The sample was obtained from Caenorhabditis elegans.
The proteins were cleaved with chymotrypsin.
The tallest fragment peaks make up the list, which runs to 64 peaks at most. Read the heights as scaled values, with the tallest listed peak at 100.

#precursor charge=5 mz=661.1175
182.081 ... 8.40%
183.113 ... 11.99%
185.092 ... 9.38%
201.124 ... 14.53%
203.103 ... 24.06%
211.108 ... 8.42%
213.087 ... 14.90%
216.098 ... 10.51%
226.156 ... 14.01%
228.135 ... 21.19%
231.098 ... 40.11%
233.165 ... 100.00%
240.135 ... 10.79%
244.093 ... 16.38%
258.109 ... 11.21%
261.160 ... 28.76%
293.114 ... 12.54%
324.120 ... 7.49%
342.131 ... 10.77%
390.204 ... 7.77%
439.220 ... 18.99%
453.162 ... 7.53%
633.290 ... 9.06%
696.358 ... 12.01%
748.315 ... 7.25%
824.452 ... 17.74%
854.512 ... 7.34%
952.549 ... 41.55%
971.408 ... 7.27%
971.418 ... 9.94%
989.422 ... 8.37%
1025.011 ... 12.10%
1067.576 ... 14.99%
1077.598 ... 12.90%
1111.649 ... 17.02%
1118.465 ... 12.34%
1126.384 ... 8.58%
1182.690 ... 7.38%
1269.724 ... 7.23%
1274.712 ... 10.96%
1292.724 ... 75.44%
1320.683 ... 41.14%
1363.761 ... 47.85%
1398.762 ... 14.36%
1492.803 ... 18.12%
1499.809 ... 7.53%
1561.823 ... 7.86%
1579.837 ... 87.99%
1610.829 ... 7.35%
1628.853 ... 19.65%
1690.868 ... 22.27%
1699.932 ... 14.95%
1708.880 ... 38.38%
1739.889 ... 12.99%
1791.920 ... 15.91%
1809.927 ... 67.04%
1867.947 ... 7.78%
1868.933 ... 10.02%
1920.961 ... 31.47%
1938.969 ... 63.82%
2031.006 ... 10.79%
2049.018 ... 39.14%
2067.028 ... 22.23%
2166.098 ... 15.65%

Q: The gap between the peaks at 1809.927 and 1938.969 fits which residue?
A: It works out to 129.042, which fits glutamate (E) (residue mass 129.043).

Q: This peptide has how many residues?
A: Peptide length = 28 residues.

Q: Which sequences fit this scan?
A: FIENEDGTTEVQETESEAPKDKKEKKEY
Confidence: 0.99
Not ruled out: nothing close

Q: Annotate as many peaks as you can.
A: {"y1": 182.08, "int TT-H2O": 185.09, "int TT": 203.10, "y3-H2O 2+": 211.11, "int TE-H2O": 213.09, "int EN-CO": 216.10, "int PK": 226.16, "int VQ": 228.14, "int TE": 231.10, "a2": 233.17, "int EN": 244.09, "int QE": 258.11, "b2": 261.16, "y2-H2O": 293.11, "b3": 390.20, "y3": 439.22, "b5": 633.29, "y5": 696.36, "b6": 748.32, "y6": 824.45, "y7": 952.55, "b9-H2O": 989.42, "y17-H2O 2+": 1025.01, "y8": 1067.58, "b10-H2O": 1118.47, "y10-H2O": 1274.71, "y10": 1292.72, "y11": 1363.76, "y12": 1492.80, "y13-H2O": 1561.82, "y13": 1579.84, "y14-H2O": 1690.87, "y14": 1708.88, "y15-H2O": 1791.92, "y15": 1809.93, "y16-H2O": 1920.96, "y16": 1938.97, "y17-H2O": 2049.02, "y17": 2067.03, "y18": 2166.10}

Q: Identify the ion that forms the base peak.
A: Assignment for m/z 233.165: a2, i.e. the first 2 residues (FI), charge 1+, minus CO.

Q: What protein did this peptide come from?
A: Uncharacterized protein F10E9.4 (F10E9.4, P34398), residues 6 to 33.

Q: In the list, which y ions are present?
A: y1, y3, y5, y6, y7, y8, y10, y11, y12, y13, y14, y15, y16, y17 and y18.

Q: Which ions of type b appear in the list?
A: b2, b3, b5 and b6.